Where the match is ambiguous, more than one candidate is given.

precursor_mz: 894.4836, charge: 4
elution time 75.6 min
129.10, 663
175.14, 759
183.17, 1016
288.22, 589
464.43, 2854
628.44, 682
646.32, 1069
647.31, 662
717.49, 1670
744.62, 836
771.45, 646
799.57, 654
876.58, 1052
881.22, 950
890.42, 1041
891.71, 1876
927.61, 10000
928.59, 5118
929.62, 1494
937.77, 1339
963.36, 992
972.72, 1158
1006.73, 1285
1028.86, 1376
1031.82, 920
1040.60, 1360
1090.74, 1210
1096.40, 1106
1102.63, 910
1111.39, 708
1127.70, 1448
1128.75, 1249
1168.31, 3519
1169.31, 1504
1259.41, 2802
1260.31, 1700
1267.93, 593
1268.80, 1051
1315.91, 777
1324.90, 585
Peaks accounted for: y(2)+ (288.22) | y(6)+ (717.49) | y(8)+ (927.61) | y(8)++ (464.43) | y(9)+ (1040.60) | y(10)+ (1127.70) | b(21)++ (1031.82) | b(24)++ (1168.31) | b(27)++ (1324.90) | b(26)-H2O++ (1259.41) | b(27)-H2O++ (1315.91) | b(7)+ or y(5)+ (646.32) | y(8)+ 13C (928.59) | y(10)+ 13C (1128.75)
Best match: SSSSLLASPSHIAAKEPTPSIASDISLPIATQELR
Match confidence: high
Monoisotopic mass: 3573.8890 Da
Share of listed intensity explained: 55%
Backbone bonds with an ion: 7 of 34
Taxon: Mus musculus
Order taken from the database: S1-I21, A22-D24, P28-I29, A30-E33, L34-R35

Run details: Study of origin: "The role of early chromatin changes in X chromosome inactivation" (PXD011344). Source organism: Mus musculus. Sample conditions: strain: TX1072 female embryonic stem cell line or derived clone; material: embryonic stem cell nuclear extract; extract: anti-FLAG immunoprecipitation, on-bead digest. Digested with trypsin. Spectra from Orbitrap Fusion, fragmentation method HCD. Fragment m/z values are accurate only to about 0.5.